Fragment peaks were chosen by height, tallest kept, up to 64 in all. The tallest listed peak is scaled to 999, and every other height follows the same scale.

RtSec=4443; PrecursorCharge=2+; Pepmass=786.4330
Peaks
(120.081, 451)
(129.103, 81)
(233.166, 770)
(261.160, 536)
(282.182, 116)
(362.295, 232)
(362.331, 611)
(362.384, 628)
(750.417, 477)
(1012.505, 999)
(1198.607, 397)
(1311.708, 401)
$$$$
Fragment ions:
750.417 y6
1012.505 y8 +FD
1198.607 y10 +SV
1311.708 y11 +L
261.160 b2 +LF
233.166 a2
120.081 imm F
Proposed peptide: LFLSVFDLTPTYR (very likely, 90%)
Modifications: none; Mass error: +7.6 ppm; Intensity explained: 71%; Bond coverage: 4 of 12; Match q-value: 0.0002; Protein's organism: Dictyostelium discoideum; Residues the ladder does not order: L1-F2, S4-V5, F6-D7, L8-R13

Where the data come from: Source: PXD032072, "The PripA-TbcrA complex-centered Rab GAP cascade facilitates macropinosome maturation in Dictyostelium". Material from Dictyostelium discoideum was analysed. The digestion used trypsin. For these measurements the instrument was Q Exactive and fragmentation was done by HCD.